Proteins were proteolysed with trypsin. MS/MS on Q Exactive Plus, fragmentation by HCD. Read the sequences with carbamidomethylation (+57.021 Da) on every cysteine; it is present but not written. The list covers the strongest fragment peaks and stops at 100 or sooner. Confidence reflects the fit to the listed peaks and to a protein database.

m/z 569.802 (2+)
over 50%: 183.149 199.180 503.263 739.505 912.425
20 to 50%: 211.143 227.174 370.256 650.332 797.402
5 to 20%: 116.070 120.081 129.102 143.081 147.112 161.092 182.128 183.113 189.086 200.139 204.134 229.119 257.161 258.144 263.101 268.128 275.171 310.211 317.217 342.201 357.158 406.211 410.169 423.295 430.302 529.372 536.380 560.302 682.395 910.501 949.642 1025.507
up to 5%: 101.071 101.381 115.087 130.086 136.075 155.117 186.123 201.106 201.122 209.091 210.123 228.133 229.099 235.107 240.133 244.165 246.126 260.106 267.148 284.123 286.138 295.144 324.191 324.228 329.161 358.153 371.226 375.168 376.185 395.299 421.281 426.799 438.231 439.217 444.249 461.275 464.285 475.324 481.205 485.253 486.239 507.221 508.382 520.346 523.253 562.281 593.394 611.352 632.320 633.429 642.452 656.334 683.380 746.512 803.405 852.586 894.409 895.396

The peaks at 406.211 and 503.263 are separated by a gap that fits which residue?
The observed gap, 97.052, agrees with the residue mass of proline (P), 97.053.

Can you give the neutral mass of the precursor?
1137.589 Da, obtained as 2 × (m/z − 1.00728).

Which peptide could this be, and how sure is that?
LLDFFPMQK
Confidence: 0.99

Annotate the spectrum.
199.18 is a2, 503.26 is y4, 912.43 is y7, 797.40 is y6, 227.17 is b2, 650.33 is y5, 357.16 is int. PMQ, 342.20 is b3, 120.08 is Imm-F, 1025.51 is y8, 275.17 is y2, 147.11 is y1, 258.14 is y2-NH3, 410.17 is int. DFF, 129.10 is y1-H2O, 263.10 is int. DF, 229.12 is int. LD, 257.16 is y2-H2O, 406.21 is y3, 486.24 is y4-NH3, 235.11 is int. DF-CO, 229.10 is int. PM, 201.12 is int. LD-CO, 130.09 is y1-NH3, 485.25 is y4-H2O, 376.19 is int. LDF, 101.07 is Imm-Q, 507.22 is int. DFFP, 295.14 is int. FF, 895.40 is y7-NH3, 523.25 is int. LDFF, 201.11 is int. PM-CO, 894.41 is y7-H2O, 324.19 is b3-H2O, 267.15 is int. FF-CO, 260.11 is int. MQ
Likely also present: STPLPIVLLGK (2+), giving 189.09 is b2, 204.13 is y2, 286.14 is b3, 317.22 is y3, 430.30 is y4, 529.37 is y5, 642.45 is y6, 739.51 is y7, 852.59 is y8, 949.64 is y9